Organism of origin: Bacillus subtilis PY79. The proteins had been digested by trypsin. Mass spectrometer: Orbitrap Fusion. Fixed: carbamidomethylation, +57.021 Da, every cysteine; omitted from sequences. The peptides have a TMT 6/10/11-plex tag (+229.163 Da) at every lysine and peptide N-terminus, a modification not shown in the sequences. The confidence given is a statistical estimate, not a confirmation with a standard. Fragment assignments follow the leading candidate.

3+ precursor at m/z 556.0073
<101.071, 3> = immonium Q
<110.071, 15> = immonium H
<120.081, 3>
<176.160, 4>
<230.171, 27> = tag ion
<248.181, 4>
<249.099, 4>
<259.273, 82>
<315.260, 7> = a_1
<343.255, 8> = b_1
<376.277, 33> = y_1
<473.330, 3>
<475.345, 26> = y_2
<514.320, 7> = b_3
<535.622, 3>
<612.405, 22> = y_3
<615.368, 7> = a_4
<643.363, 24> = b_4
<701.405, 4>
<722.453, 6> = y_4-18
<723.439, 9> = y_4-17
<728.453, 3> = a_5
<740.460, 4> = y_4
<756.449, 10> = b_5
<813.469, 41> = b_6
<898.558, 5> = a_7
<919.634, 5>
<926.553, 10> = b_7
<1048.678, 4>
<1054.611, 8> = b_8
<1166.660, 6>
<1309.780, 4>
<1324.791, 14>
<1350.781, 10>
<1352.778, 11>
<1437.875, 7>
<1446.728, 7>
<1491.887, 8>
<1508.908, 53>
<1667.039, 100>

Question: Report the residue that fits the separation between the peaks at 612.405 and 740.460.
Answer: Delta = 128.055; match: glutamine (Q) (residue mass 128.059).

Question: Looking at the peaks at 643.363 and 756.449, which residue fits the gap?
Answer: Taking the difference yields 113.086, in agreement with leucine or isoleucine (L/I), residue mass 113.084.

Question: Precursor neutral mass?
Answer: Taking the proton mass 1.00728 off the m/z and then multiplying by 3 gives 1665.000 Da.

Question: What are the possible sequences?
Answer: LGNELGIQHVK
Probability correct: 99%

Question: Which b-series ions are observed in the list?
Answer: b1, b3, b4, b5, b6, b7 and b8.

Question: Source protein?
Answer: UDP-N-acetylmuramoylalanine--D-glutamate ligase (murD, Q03522), residues 389 to 399.

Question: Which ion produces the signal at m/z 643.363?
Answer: The peak at m/z 643.363 is b_4: the first 4 residues (LGNE), charge 1+.

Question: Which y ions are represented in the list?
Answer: y1, y2, y3 and y4.